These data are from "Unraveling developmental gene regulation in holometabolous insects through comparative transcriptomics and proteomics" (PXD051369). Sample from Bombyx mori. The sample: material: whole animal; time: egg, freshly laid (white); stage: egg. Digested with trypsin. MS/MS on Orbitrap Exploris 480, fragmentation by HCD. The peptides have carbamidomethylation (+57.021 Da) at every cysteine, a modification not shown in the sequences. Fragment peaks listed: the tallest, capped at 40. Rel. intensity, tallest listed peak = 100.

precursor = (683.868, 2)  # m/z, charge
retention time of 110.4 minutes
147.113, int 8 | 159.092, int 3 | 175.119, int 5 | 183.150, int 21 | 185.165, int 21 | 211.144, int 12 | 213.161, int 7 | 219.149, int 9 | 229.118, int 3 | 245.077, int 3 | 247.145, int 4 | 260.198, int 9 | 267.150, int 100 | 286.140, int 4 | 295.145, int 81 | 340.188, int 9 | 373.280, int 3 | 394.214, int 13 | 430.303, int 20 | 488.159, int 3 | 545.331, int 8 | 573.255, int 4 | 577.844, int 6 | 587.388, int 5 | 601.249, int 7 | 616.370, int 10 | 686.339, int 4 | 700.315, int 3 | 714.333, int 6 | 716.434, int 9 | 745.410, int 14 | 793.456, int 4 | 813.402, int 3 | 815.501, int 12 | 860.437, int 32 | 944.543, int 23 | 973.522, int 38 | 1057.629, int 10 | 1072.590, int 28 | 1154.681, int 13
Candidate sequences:
1) FFVLDEADGLLK (almost certain, 99%)
Formula: C65H99N13O19; Calculated mass: 1365.7180 Da; Bond coverage: 10 of 11
Peaks accounted for:
147.113 y1
185.165 int VL-CO
213.161 int VL
219.149 int FV-CO
229.118 int LD
245.077 int DE
247.145 int FV
260.198 y2
267.150 a2
286.140 int DGL
295.145 b2
373.280 y3
394.214 b3
430.303 y4
545.331 y5
616.370 y6
745.410 y7
860.437 y8
973.522 y9
1072.590 y10